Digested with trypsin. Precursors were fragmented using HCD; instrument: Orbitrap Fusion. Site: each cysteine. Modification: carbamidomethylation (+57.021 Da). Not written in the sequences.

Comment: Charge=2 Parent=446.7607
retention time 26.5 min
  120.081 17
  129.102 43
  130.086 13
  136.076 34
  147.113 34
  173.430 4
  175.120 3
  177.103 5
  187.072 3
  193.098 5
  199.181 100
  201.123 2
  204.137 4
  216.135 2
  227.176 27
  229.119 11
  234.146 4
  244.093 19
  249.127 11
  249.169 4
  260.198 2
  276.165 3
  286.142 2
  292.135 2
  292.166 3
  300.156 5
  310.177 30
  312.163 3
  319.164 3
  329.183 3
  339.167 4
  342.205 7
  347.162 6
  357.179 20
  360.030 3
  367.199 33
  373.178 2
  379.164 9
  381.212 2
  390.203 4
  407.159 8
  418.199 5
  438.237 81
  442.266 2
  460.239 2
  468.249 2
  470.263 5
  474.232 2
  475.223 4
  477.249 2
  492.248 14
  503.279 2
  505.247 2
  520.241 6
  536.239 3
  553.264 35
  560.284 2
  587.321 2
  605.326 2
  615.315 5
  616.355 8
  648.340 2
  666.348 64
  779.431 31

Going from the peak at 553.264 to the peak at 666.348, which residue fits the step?
Peak-to-peak difference 113.084; matches leucine or isoleucine (L/I), residue mass 113.084.

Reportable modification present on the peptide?
No.

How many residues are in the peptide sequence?
8 residues.

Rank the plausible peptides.
ILLDAGYK
Assignment confidence: 0.99

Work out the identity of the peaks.
y1 = 147.113; y2 = 310.177; y3 = 367.199; y4 = 438.237; y5 = 553.264; y6 = 666.348; y7 = 779.431; b2 = 227.176; y1-H2O = 129.102; y1-NH3 = 130.086; y2-H2O = 292.166; y5-NH3 = 536.239; y6-H2O = 648.340; y7-H2O(2+) = 381.212; a2 = 199.181; int. DA = 187.072; int. LD-CO = 201.123; int. LD = 229.119; int. DAG = 244.093; int. LDA = 300.156; int. LLD = 342.205; int. LDAG = 357.179; int. DAGY = 407.159; imm(Y) = 136.076

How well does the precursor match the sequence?
m/z calculated: 446.7606. Resulting error: +0.3 ppm.

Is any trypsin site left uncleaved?
No missed sites.